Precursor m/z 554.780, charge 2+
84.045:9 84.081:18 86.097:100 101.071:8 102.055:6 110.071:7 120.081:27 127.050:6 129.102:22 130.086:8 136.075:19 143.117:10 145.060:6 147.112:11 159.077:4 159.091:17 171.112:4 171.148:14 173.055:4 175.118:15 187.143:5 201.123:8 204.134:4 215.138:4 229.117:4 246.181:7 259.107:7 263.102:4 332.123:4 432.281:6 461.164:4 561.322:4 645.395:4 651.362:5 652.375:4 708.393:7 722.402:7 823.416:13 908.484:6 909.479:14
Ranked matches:
1. GDIDFESVVK (99%)
Elemental formula: C49H77N11O18 | Theoretical neutral mass: 1107.5448 Da | Matched intensity: 61% | Bonds covered: 7 of 9 | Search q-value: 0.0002 | From protein: AAA+ ATPase domain-containing protein (PTTT1_LOCUS55225, A0A8J9SIG7) | Order not fixed by the main ion series: G1-D2, S7-V8
Fragment annotation:
84.045 9 E-H2O immonium
84.081 18 K-NH3 immonium
86.097 100 L/I immonium
101.071 8 none
102.055 6 E immonium
110.071 7 none
120.081 27 F immonium
127.050 6 none
129.102 22 y1-H2O
130.086 8 y1-NH3
136.075 19 none
143.117 10 none
145.060 6 a2
147.112 11 y1
159.077 4 none
159.091 17 none
171.112 4 none
171.148 14 none
173.055 4 b2
175.118 15 none
187.143 5 none
201.123 8 int(DI-CO)
204.134 4 none
215.138 4 none
229.117 4 int(DI)
246.181 7 y2
259.107 7 none
263.102 4 int(DF)
332.123 4 none
432.281 6 y4
461.164 4 none
561.322 4 y5
645.395 4 none
651.362 5 none
652.375 4 none
708.393 7 y6
722.402 7 none
823.416 13 y7
908.484 6 none
909.479 14 none

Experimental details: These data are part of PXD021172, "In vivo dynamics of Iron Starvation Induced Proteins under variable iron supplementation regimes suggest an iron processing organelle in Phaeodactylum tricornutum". The sample was taken from Phaeodactylum tricornutum. Recorded for this sample: material: cells. The proteins were cleaved with trypsin. The instrument was Q Exactive Plus.